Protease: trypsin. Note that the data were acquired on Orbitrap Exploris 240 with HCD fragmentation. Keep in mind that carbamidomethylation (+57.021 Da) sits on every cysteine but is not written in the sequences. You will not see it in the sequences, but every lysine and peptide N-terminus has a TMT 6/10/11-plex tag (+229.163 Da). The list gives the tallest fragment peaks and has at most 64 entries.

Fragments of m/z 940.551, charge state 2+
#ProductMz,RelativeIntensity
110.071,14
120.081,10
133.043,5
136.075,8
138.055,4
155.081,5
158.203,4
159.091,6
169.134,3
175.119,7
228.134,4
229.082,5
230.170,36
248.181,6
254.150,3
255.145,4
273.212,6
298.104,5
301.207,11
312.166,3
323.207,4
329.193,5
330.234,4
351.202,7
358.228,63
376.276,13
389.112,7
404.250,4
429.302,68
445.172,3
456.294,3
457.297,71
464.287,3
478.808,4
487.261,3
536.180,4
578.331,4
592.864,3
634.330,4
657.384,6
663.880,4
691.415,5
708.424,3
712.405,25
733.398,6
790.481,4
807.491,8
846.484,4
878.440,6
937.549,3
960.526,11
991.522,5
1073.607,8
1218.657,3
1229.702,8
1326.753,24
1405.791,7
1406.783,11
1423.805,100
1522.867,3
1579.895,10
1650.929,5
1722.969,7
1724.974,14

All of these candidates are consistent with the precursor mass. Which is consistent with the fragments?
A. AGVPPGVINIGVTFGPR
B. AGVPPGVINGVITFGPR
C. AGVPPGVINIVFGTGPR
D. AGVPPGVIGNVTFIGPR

C, peptide AGVPPGVINIVFGTGPR. The b and y ions that match come to 18 for A, 17 for B, 20 for C and 16 for D.

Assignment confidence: high
Ions assigned:
175.119 → y1
329.193 → y3
487.261 → y5
634.330 → y6
733.398 → y7
846.484 → y8
960.526 → y9
1073.607 → y10
1229.702 → y12
1326.753 → y13
663.880 → y13²⁺
1423.805 → y14
712.405 → y14²⁺
1522.867 → y15
1579.895 → y16
301.207 → b1
358.228 → b2
457.297 → b3
708.424 → b6
807.491 → b7
255.145 → y2-NH3
312.166 → y3-NH3
578.331 → y11-NH3²⁺
1405.791 → y14-H2O
1406.783 → y14-NH3
273.212 → a1
330.234 → a2
429.302 → a3
155.081 → internal PG
228.134 → internal IN
254.150 → internal GVP
351.202 → internal GVPP
464.287 → internal PPGVI
120.081 → F immonium
230.170 → whole tag